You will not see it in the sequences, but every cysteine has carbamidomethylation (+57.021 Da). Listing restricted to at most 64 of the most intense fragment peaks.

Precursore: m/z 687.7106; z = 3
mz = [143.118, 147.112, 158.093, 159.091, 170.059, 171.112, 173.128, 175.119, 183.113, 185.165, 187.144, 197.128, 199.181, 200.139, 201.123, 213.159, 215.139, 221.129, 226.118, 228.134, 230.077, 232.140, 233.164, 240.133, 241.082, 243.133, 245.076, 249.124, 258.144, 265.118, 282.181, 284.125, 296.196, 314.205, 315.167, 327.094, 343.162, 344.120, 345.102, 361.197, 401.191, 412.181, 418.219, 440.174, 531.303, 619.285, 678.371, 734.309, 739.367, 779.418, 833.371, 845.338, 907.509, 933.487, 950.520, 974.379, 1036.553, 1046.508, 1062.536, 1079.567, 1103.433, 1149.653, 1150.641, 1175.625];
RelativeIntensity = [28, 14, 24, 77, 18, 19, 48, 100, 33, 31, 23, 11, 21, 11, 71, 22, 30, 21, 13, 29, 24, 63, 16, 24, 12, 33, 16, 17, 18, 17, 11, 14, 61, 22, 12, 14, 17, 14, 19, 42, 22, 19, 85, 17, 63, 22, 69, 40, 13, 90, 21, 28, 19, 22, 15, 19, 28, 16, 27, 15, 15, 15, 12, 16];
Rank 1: LSLVNDGGIIEK(carb)TFLWGR
Estimated confidence: strong
Mods: carbamylation on K12
Monoisotopic mass: 2060.1055 Da
Cleavages seen: 10 of 17
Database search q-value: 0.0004
Residues whose order the peaks leave open: L1-S2, V4-I10
Interpreted peaks: int(GI-CO) 143.12; y1-NH3 158.09; imm W 159.09; int(GI) 171.11; a2 173.13; y1 175.12; b2-H2O 183.11; int(LV-CO) 185.17; b2 201.12; int(LV) 213.16; int(IE-CO) 215.14; int(TF-CO) 221.13; int(GGI) 228.13; int(ND) 230.08; y2 232.14; int(IE) 243.13; int(TF) 249.12; b3-H2O 296.20; b3 314.21; int(DGGI) 343.16; int(NDGG) 344.12; y3-NH3 401.19; y3 418.22; y4 531.30; y5 678.37; b8-NH3 739.37; y6 779.42; y7-NH3 933.49; y7 950.52; y8-NH3 1062.54; y8 1079.57; y9-NH3 1175.63

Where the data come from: Protein cleavage by trypsin. How were the ions fragmented? By HCD.